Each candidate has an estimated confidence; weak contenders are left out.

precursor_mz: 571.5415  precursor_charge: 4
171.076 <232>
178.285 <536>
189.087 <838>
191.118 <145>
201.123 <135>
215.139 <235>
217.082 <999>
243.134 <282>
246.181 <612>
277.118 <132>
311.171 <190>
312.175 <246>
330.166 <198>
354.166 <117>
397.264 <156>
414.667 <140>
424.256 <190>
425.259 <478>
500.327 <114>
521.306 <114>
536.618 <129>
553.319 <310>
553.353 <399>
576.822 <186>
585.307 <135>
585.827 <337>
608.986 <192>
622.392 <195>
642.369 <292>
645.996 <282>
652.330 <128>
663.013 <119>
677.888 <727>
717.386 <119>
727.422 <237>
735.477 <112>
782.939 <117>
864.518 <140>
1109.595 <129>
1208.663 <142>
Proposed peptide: TDLEM[+15.9949]QIESLNEELAYLKK (good)
Molecular formula: C99H163N23O36S; Calculated mass: 2282.1352 Da; Mass error: +0.7 ppm; Explained intensity: 25%; Neutral mass: 2282.137 Da; Order not shown by the fragments: T1-D2, M5-E12, A15-K19
Matched peaks: y5 = 622.39; y6 = 735.48; y7 = 864.52; y15+++ = 608.99; b2 = 217.08; b3 = 330.17; a2 = 189.09

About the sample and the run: Sample source (organism): Escherichia coli. Digest: trypsin. Instrument used: Orbitrap Fusion Lumos.